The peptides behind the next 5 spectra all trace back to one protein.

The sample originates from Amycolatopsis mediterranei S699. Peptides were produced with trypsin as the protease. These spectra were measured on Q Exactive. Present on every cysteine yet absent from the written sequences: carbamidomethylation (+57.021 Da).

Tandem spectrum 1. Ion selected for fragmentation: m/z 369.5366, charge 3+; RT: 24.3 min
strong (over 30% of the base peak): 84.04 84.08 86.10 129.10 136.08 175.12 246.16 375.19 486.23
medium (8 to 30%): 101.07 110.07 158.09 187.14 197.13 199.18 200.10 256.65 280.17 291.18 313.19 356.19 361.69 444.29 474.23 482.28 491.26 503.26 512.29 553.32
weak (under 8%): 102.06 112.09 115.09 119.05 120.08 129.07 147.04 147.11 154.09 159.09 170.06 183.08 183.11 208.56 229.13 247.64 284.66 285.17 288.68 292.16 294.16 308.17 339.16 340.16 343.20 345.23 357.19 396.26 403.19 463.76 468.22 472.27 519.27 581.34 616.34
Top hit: YKAQLQEAR
Reliability: 0.99
Marked peaks: 175.12 y_1+; 246.16 y_2+; 375.19 y_3+; 503.26 y_4+; 616.34 y_5+; 472.27 y_8++; 292.16 b_2+; 491.26 b_4+; 158.09 y_1-NH3+; 229.13 y_2-NH3+; 357.19 y_3-H2O+; 486.23 y_4-NH3+; 463.76 y_8-NH3++; 474.23 b_4-NH3+; 294.16 b_5-NH3++; 200.10 internal-AQ; 84.04 imm(E-H2O); 84.08 imm(K-NH3); 86.10 imm(L/I); 101.07 imm(Q); 102.06 imm(E); 112.09 imm(R-NH3); 136.08 imm(Y)

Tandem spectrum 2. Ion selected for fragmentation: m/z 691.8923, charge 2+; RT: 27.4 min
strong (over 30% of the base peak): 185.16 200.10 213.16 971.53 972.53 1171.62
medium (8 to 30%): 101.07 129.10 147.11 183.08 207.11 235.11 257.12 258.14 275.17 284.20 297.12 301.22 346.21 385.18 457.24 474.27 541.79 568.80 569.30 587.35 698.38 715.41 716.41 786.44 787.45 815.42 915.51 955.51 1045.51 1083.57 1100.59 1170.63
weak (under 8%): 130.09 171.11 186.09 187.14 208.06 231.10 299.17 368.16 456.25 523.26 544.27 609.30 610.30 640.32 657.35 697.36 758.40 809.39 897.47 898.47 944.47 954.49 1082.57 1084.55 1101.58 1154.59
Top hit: IVAQGQAQLQAQK
Reliability: 0.99
Marked peaks: 147.11 y_1+; 275.17 y_2+; 346.21 y_3+; 474.27 y_4+; 587.35 y_5+; 715.41 y_6+; 786.44 y_7+; 971.53 y_9+; 1170.63 y_11+; 213.16 b_2+; 284.20 b_3+; 129.10 y_1-H2O+; 130.09 y_1-NH3+; 258.14 y_2-NH3+; 456.25 y_4-H2O+; 457.24 y_4-NH3+; 698.38 y_6-NH3+; 954.49 y_9-NH3+; 1082.57 y_10-NH3+; 185.16 a_2+; 171.11 internal-VA; 186.09 internal-QG; 200.10 internal-AQ; 257.12 internal-AQG; 299.17 internal-VAQ; 385.18 internal-AQGQ; 101.07 imm(Q)

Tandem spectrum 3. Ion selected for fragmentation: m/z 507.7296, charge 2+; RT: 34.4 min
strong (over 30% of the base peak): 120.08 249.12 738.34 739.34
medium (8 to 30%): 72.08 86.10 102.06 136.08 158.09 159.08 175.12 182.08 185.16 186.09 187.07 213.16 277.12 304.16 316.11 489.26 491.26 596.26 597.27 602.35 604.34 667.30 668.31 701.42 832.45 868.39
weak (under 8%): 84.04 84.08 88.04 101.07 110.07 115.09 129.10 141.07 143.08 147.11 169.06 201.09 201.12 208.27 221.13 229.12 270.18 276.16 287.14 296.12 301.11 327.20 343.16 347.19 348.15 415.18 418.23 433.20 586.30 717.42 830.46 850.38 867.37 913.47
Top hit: FEAAYEER
Reliability: 0.99
Marked peaks: 175.12 y_1+; 304.16 y_2+; 433.20 y_3+; 596.26 y_4+; 667.30 y_5+; 738.34 y_6+; 867.37 y_7+; 277.12 b_2+; 348.15 b_3+; 158.09 y_1-NH3+; 287.14 y_2-NH3+; 249.12 a_2+; 84.04 imm(E-H2O); 102.06 imm(E); 120.08 imm(F); 136.08 imm(Y)

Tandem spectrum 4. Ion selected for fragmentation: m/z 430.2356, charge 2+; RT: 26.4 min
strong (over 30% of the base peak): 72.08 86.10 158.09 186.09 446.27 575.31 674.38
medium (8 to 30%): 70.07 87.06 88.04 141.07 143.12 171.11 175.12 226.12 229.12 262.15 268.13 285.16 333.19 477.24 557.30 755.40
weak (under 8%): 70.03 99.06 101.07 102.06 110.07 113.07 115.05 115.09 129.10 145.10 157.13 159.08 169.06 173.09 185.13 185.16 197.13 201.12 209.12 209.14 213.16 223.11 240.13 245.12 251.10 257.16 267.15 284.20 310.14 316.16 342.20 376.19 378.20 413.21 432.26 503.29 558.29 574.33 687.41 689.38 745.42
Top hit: NAVELASR
Reliability: 0.99
Marked peaks: 175.12 y_1+; 262.15 y_2+; 333.19 y_3+; 446.27 y_4+; 575.31 y_5+; 674.38 y_6+; 745.42 y_7+; 186.09 b_2+; 285.16 b_3+; 245.12 y_2-NH3+; 316.16 y_3-NH3+; 557.30 y_5-H2O+; 169.06 b_2-NH3+; 267.15 b_3-H2O+; 268.13 b_3-NH3+; 87.06 a_1+; 158.09 a_2+; 257.16 a_3+; 141.07 internal-AS-H2O; 143.12 internal-AV-CO; 157.13 internal-LA-CO; 159.08 internal-AS; 171.11 internal-AV; 185.13 internal-LA; 201.12 internal-VE-CO; 229.12 internal-VE; 342.20 internal-VEL; 72.08 imm(V); 86.10 imm(L/I); 102.06 imm(E)

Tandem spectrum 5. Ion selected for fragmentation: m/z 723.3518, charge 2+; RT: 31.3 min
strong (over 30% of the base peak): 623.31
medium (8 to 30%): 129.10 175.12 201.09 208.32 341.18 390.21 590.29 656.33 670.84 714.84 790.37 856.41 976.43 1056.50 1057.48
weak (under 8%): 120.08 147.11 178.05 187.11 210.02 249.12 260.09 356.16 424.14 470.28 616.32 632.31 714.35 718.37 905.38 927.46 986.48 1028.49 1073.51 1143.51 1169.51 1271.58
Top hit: AELRADAEAESQR
Reliability: 0.99
Marked peaks: 175.12 y_1+; 390.21 y_3+; 590.29 y_5+; 790.37 y_7+; 905.38 y_8+; 976.43 y_9+; 623.31 y_11++; 201.09 b_2+; 470.28 b_4+; 656.33 b_6+; 856.41 b_8+; 927.46 b_9+; 1056.50 b_10+; 1143.51 b_11+; 1271.58 b_12+; 714.35 parent-H2O++; 714.84 parent-NH3++

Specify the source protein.
ATP synthase subunit b (atpF, A0A9R0P567).

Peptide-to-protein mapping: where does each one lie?
FEAAYEER (47-54), YKAQLQEAR (79-87), AELRADAEAESQR (106-118), IVAQGQAQLQAQK (119-131), NAVELASR (145-152).

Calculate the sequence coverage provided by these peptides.
The peptides cover 51 of the 186 residues, i.e. 27%.